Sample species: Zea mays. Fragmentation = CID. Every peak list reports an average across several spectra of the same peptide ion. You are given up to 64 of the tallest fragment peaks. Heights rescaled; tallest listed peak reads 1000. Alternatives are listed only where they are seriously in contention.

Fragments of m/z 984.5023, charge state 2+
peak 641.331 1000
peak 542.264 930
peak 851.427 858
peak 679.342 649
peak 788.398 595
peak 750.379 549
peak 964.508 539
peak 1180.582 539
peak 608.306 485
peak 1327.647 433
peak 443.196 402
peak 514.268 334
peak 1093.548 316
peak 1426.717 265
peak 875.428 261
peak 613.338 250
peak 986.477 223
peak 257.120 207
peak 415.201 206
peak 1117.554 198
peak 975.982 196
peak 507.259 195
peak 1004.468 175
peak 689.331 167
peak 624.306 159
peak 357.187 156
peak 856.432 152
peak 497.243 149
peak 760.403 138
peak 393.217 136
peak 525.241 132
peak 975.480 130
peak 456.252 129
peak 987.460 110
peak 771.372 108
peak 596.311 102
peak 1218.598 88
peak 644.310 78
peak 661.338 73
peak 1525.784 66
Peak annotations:
mz,ion
257.120,b3
357.187,int. AWV
393.217,y3
415.201,a4
443.196,b4
456.252,int. AWVV
507.259,y4
514.268,a5
525.241,b5-NH3
542.264,b5
608.306,y5
613.338,a6
624.306,b6-NH3
641.331,b6
661.338,y6-H2O
679.342,y6
750.379,y7
760.403,a7
771.372,b7-NH3
788.398,b7
851.427,y8
856.432,y15(2+)
875.428,b8
964.508,y9
975.480,p-H2O(2+)
975.982,p-NH3(2+)
1004.468,b9
1093.548,y10
1117.554,b10
1180.582,y11
1218.598,b11
1327.647,y12
1426.717,y13
1525.784,y14
Candidates:
  GQAWVVFSEITAATNAFR (prob. 99%)
Mods: none
Chemical formula: C90H134N24O26
Monoisotopic mass: 1966.9901 Da
Intensity explained: 93%
Backbone bonds with an ion: 13 of 17
Residues whose order the peaks leave open: G1-A3, A16-R18